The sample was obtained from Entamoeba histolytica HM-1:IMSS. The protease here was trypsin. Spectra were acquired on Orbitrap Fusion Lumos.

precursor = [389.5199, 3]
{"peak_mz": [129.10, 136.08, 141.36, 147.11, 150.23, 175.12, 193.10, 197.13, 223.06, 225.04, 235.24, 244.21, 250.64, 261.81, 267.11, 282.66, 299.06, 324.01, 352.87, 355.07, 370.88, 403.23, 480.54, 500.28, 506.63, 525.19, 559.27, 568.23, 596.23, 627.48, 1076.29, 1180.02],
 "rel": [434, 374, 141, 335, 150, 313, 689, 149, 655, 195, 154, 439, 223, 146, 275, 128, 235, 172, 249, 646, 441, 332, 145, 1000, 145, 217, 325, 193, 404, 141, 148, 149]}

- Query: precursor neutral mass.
  From (m/z − 1.00728) × 3 we get 1165.538 Da.

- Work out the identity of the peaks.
  500.28 (y4), 596.23 (b5), 403.23 (y3), 175.12 (y1), 267.11 (b2), 250.64 (y4++), 525.19 (b4), 568.23 (a5)

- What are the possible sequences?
  HEEEAAPVER
Probability: 99%